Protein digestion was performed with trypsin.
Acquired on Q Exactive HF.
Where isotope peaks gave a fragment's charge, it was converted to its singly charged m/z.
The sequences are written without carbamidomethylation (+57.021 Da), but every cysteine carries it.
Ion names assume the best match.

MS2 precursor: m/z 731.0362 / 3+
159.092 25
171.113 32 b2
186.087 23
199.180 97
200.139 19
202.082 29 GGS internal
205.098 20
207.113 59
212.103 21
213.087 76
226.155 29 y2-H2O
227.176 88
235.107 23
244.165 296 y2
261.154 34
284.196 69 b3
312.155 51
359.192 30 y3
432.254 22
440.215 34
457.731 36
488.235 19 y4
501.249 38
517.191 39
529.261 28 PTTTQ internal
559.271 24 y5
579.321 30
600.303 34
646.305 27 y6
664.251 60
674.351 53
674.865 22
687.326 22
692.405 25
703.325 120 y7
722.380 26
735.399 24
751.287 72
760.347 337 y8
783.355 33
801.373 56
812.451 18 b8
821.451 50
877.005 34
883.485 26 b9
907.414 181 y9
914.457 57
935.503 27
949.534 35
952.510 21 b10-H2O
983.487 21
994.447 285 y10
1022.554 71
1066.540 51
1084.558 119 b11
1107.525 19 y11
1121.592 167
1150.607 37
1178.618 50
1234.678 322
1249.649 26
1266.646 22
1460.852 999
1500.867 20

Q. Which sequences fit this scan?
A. LGIPTTTQASNISFGGSAEDPK [99%]

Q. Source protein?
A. AT-hook motif nuclear-localized protein 4 (AHL4, Q9FHM5), residues 315 to 336; it is shared, with other genes numbering 1.

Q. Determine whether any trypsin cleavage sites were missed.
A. There are none.